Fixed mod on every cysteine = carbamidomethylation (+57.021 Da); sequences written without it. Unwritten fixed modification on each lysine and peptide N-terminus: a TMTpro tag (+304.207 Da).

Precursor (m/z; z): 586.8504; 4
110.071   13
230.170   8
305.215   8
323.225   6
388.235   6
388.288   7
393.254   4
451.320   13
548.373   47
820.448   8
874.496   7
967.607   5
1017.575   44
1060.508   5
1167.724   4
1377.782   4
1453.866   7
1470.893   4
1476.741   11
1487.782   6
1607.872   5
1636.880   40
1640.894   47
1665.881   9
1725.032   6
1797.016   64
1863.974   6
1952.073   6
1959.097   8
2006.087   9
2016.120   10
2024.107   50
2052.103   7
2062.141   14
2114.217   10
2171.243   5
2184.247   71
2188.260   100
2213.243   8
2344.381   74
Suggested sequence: KTEISFRPNDPK - secure, 99%
Modified residues: only the fixed ones; Monoisotopic mass: 2343.3732 Da; Precursor mass error: -0.3 ppm; Explained intensity: 32%; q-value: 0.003; Peptide ends: one end was not made by the enzyme; Order not fixed by the main ion series: T2-E3, I4-S5, F6-R7, P8-D10
Ions assigned: 305.215 -> cleaved tag; 451.320 -> y1; 548.373 -> y2; 874.496 -> y5; 967.607 -> b3; 1167.724 -> b5; 1377.782 -> y9; 1453.866 -> b7-17; 1470.893 -> b7; 1607.872 -> y11; 1797.016 -> b10; 2344.381 -> prec

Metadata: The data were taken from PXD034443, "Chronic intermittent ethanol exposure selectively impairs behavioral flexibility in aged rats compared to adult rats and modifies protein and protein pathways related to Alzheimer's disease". Origin (species): Rattus norvegicus. The peptides come from proteins digested with trypsin. Instrument for these spectra: Q Exactive HF.